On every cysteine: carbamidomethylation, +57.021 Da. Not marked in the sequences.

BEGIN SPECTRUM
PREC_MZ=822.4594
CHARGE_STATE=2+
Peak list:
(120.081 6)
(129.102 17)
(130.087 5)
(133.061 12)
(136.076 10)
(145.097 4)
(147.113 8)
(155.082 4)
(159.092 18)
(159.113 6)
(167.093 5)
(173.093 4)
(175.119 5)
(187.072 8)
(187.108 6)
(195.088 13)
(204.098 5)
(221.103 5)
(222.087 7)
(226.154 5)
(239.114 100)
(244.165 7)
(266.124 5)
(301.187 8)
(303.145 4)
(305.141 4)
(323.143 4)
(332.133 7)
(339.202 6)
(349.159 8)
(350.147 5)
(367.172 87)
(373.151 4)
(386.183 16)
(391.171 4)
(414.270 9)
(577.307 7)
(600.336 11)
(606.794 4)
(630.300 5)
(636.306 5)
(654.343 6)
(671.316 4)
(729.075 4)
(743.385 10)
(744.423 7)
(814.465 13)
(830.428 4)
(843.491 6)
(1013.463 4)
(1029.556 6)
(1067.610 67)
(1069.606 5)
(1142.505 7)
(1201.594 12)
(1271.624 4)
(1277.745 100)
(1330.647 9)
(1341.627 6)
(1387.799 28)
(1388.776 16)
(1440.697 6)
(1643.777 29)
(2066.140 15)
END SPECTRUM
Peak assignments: 1277.745 is y13+, 239.114 is b2+, 367.172 is b3+, 1067.610 is y11+, 1387.799 is y14-H2O+, 129.102 is y1-H2O+, 1388.776 is y14-NH3+, 814.465 is y8+, 600.336 is y6+, 414.270 is y4+, 301.187 is y3+, 147.113 is y1+, 349.159 is b3-H2O+, 187.072 is int. GE, 577.307 is b5+, 244.165 is y2+, 339.202 is int. QPL, 226.154 is y2-H2O+, 350.147 is b3-NH3+, 266.124 is int. HQ, 221.103 is b2-H2O+, 130.087 is y1-NH3+, 155.082 is int. PG
Rank 1: THQPLPGVTIGEIGPK (very strong, 99%)
PTMs: none
Elemental formula: C74H122N20O22
Theoretical neutral mass: 1642.9043 Da
Explained intensity: 63%
Cleavages seen: 9 of 15
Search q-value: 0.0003
Order taken from the database: T1-H2, P4-L5, P6-V8, T9-I10, G11-E12

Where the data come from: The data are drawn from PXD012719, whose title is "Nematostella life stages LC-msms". Sample organism: Nematostella vectensis. Digested with trypsin. Analysis was carried out on Q Exactive. Peaks come from MaxQuant's processed lists, in which most multiply charged fragments are given as 1+.